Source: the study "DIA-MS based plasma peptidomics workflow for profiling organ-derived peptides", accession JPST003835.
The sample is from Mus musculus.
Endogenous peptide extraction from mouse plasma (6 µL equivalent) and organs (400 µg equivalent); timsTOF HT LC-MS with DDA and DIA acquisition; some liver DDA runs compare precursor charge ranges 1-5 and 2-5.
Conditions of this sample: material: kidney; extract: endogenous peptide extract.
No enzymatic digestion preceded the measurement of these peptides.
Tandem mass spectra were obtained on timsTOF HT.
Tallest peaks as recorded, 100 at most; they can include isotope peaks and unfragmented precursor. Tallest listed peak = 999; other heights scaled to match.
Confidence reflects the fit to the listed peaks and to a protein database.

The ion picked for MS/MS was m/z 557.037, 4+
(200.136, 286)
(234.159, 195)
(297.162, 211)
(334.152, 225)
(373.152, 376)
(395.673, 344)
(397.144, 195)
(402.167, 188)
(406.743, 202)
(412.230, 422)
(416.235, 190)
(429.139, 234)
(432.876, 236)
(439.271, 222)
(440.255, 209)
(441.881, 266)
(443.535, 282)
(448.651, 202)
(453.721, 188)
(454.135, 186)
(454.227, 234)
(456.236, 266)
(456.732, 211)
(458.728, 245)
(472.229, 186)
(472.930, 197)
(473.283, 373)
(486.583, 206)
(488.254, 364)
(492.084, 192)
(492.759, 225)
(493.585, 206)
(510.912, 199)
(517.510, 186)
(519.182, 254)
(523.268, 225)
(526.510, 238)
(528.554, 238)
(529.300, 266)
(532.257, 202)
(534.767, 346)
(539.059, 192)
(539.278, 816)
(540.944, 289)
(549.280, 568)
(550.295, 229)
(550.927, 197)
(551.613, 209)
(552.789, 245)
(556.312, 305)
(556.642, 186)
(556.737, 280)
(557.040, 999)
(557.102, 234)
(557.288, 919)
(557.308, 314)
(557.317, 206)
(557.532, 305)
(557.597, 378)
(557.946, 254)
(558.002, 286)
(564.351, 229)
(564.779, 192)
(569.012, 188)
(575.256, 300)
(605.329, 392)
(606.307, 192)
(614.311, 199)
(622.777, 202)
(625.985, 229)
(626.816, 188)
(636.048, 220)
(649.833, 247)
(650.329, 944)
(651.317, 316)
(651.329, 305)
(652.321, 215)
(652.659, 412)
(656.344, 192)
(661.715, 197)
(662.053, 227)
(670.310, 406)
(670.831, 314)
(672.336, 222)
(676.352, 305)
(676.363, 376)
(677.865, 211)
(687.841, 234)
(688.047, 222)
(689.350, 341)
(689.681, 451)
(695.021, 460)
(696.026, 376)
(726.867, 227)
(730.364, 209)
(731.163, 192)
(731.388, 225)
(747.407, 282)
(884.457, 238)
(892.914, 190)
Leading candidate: AAKGLDSNKNEVNHAAERVTT
Confidence: 90%
PTMs: none | Chemical formula: C91H153N31O34 | Theoretical neutral mass: 2224.1196 Da | Bonds covered: 9 of 20 | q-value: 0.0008 | Measured neutral mass: 2224.119 Da
Ions assigned: 493.59 b14+++; 539.28 b6-NH3; 540.94 b16+++; 549.28 y10++; 552.79 parent-NH3++++; 557.04 parent++++; 557.29 parent++++ 13C; 564.78 b11++; 605.33 y5; 614.31 b12++; 670.83 y12++; 676.36 y6; 695.02 y19+++; 730.36 y7-NH3; 747.41 y7; 884.46 y8; 892.91 y16++